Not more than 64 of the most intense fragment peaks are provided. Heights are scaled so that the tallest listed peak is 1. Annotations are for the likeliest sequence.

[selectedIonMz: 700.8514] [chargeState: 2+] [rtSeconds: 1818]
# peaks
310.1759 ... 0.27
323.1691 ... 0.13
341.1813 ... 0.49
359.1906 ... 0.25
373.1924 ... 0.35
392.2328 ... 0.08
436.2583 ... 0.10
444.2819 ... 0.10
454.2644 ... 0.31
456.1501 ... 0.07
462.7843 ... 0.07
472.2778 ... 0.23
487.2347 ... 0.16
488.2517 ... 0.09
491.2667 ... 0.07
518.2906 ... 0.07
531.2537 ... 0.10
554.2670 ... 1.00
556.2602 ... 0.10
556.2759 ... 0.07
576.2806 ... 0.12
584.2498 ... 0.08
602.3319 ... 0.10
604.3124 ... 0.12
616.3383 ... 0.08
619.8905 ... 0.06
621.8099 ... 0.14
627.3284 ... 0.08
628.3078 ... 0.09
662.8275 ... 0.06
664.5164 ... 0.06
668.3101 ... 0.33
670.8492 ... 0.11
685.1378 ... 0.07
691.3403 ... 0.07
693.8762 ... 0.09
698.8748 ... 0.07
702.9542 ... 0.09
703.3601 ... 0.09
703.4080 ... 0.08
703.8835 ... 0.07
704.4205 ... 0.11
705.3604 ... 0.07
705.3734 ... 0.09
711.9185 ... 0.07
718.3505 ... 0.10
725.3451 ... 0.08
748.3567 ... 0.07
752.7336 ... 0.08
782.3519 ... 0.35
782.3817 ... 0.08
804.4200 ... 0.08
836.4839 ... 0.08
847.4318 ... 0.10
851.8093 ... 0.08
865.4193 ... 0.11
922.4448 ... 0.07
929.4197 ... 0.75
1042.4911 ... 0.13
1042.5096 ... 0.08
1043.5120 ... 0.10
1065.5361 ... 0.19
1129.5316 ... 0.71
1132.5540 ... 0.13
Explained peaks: [(310.1759, "y2 +KY"), (554.2670, "y4 +PM(ox)"), (668.3101, "y5 +N"), (782.3519, "y6 +N"), (929.4197, "y7 +F"), (1042.5096, "y8 +L"), (1129.5316, "y9 +S"), (621.8099, "y10^2 +I"), (359.1906, "b4"), (472.2778, "b5 +L"), (847.4318, "b8 +FNN"), (604.3124, "y5-CH4SO"), (718.3505, "y6-CH4SO"), (865.4193, "y7-CH4SO"), (1065.5361, "y9-CH4SO"), (556.2602, "y9-H2O^2"), (341.1813, "b4-H2O"), (454.2644, "b5-H2O"), (444.2819, "a5"), (373.1924, "internal PM(ox)K"), (487.2347, "internal NPM(ox)K"), (1043.5120, "y8 isotope")]
What it could be:
1) SAISLFNNPM(ox)KY, confident
Chemical formula: C63H97N15O19S
Mass error: +5.5 ppm
Intensity explained: 64%
Backbone bonds with an ion: 8 of 11
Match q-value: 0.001
Protein: Asporin (Aspn, Q99MQ4)
Organism: Mus musculus

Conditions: Sample source (organism): Mus musculus. Sample conditions: material: muscle; extract: endogenous peptide extract. No protease was used to prepare these peptides. Recorded on timsTOF HT.